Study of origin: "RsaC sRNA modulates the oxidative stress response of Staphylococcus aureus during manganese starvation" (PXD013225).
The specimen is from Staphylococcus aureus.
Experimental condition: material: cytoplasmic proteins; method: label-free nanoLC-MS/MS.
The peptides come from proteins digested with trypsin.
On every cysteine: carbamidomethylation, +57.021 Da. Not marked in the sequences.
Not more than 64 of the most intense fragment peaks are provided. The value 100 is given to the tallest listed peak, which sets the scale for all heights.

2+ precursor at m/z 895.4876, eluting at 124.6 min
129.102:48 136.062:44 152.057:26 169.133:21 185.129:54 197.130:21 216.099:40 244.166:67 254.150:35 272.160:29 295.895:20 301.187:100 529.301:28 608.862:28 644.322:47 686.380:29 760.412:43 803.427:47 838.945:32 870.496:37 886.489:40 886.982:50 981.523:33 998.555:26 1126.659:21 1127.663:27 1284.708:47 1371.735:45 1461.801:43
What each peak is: 244.166 (y2), 301.187 (y3), 529.301 (y5), 644.322 (y6), 870.496 (y8), 998.555 (y9), 1126.659 (y10), 1284.708 (y12), 1371.735 (y13), 686.380 (y13++), 803.427 (y15++), 838.945 (y16++), 185.129 (b2), 272.160 (b3), 129.102 (y1-H2O), 981.523 (y9-NH3), 254.150 (b3-H2O), 886.489 (prec-H2O++), 886.982 (prec-NH3++), 1127.663 (y10 M+1)
Shortlist: {"IASFSGTKQLLDEVGPK": "secure"}
Modifications: none | Calculated mass: 1788.9622 Da | Precursor error: -0.8 ppm | Explained intensity: 75% | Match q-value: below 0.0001 | Protein match: Pyruvate carboxylase (pycA, A0A0H3JRU9) | Location: 505-521 | Species: Staphylococcus aureus | Residues whose order the peaks leave open: G6-T7, E13-V14, P16-K17